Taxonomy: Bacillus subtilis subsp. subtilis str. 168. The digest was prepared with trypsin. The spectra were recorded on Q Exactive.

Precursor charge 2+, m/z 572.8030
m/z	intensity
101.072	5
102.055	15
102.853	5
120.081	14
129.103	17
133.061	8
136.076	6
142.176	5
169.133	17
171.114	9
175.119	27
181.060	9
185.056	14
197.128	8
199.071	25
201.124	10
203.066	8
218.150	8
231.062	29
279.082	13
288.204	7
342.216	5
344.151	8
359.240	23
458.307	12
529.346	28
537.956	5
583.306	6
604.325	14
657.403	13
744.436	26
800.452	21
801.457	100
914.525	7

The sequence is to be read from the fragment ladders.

Precursor m/z = 572.8030, charge = 2+, neutral mass = 1143.591 Da.

y ions, from the C-terminus, starting at water plus a proton (19.018):
y1 175.119: +156.101 = R
y2 288.204: +113.085 = L/I
y3 359.240: +71.036 = A
y4 458.307: +99.067 = V
y5 529.346: +71.039 = A
y6 657.403: +128.057 = Q
y7 744.436: +87.033 = S
y8 801.457: +57.021 = G
End of the y ladder to MH+: 343.14 = residues left unassigned

That gives (343.14 Da)GSQAVALR; these steps do not settle the rest. Any L could be I.

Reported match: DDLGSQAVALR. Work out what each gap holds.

- DDL: calculated 343.138, observed 343.14
Peptide mass: 1143.588 Da (calculated).

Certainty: 0.99
Fragment annotation:
801.457  y8
231.062  b2
529.346  y5
175.119  y1
744.436  y7
359.240  y3
657.403  y6
458.307  y4
171.114  internal LG
203.066  a2
288.204  y2
342.216  y3-NH3
101.072  imm(Q)